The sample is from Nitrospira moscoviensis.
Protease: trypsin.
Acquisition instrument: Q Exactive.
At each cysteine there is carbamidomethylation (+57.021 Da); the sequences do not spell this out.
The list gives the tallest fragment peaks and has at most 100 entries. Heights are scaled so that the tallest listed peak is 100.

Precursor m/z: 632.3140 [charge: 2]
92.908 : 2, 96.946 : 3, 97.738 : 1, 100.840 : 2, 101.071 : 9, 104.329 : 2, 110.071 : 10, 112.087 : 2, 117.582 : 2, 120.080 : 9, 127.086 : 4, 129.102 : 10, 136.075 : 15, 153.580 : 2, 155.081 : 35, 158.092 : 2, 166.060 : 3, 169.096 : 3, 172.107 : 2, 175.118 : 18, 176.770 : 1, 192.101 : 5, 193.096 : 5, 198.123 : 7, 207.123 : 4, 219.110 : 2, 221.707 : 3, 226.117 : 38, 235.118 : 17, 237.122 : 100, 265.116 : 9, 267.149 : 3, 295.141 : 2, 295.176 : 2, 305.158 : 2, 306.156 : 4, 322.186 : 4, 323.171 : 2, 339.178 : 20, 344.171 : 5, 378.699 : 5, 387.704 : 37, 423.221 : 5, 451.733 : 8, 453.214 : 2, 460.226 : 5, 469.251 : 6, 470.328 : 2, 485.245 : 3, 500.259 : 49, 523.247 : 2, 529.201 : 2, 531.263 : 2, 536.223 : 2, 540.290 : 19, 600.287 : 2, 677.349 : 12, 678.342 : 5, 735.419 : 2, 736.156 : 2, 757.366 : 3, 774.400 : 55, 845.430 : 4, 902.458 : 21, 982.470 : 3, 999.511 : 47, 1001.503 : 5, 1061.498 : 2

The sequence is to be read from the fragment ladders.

Charge 2+ and m/z 632.3140 put the neutral mass of the precursor at 1262.613 Da.

y series, read from the C-terminus, starting from water plus a proton (19.018):
y1 175.118: +156.100 = R
y2 322.186: +147.068 = F
y3 469.251: +147.065 = F
y4 540.290: +71.039 = A
y5 677.349: +137.059 = H
y6 774.400: +97.051 = P
y7 845.430: +71.030 = A
y8 902.458: +57.028 = G
y9 999.511: +97.053 = P
Interval from the last y ion to the full peptide (MH+): 264.11 = a mass that would fit T + Y

Result: {264.11}PGAPHAFFR, incomplete where a mass is shown.

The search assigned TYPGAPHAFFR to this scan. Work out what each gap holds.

264.11 = TY (calculated 264.111)
The peptide's calculated mass is 1262.620 Da.

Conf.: 0.99
Assignments:
m/z 237.122: a2
m/z 774.400: y6
m/z 500.259: y9^2
m/z 999.511: y9
m/z 226.117: internal PGA
m/z 387.704: y6^2
m/z 155.081: internal PG
m/z 902.458: y8
m/z 339.178: y5^2
m/z 540.290: y4
m/z 175.118: y1
m/z 235.118: internal PH
m/z 136.075: immonium Y
m/z 677.349: y5
m/z 110.071: immonium H
m/z 120.080: immonium F
m/z 265.116: b2
m/z 451.733: y8^2
m/z 469.251: y3
m/z 423.221: y7^2
m/z 460.226: internal PGAPH
m/z 845.430: y7
m/z 127.086: internal PG-CO
m/z 207.123: internal PH-CO
m/z 306.156: internal APH
m/z 322.186: y2
m/z 757.366: y6-NH3
m/z 169.096: internal AP
m/z 267.149: internal FF-CO
m/z 112.087: immonium R-NH3
m/z 600.287: internal PHAFF
m/z 531.263: internal PGAPHA
m/z 158.092: y1-NH3
m/z 295.141: internal FF
m/z 305.158: y2-NH3
m/z 219.110: internal AF
m/z 323.171: internal PGAP